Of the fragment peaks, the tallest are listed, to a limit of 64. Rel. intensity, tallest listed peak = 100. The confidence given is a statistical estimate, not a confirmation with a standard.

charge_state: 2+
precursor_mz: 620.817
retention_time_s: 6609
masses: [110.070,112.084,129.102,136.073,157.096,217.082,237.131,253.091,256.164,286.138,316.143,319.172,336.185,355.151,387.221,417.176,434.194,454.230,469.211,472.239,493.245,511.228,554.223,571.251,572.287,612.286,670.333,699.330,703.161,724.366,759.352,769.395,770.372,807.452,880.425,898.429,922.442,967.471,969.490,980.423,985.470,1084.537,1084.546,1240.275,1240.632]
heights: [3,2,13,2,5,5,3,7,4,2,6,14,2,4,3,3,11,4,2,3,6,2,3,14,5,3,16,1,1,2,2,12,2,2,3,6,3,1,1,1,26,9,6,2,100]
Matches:
  GVVSEVVHDSGR (confident)
Mods: none
Elemental formula: C51H85N17O19
Bond coverage: 8 of 11
Neutral mass: 1239.619 Da
Order not shown by the fragments: G1-V2, S10-R12
Assigned peaks: 319.172 is y3, 434.194 is y4, 571.251 is y5, 670.333 is y6, 769.395 is y7, 898.429 is y8, 985.470 is y9, 493.245 is y9(2+), 1084.537 is y10, 157.096 is b2, 256.164 is b3, 472.239 is b5, 807.452 is b8, 417.176 is y4-NH3, 554.223 is y5-NH3, 880.425 is y8-H2O, 967.471 is y9-H2O, 454.230 is b5-H2O, 129.102 is a2, 1240.632 is p, 217.082 is internal SE, 253.091 is internal HD, 110.070 is immonium H

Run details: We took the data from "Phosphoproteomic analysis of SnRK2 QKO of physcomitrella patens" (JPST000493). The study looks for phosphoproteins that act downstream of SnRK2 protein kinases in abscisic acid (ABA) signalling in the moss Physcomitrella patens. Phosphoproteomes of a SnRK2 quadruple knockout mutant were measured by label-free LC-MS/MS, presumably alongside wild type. Sample conditions: organism: Physcomitrella patens. Proteins were subjected to digestion with trypsin. Acquisition was done on TripleTOF 5600.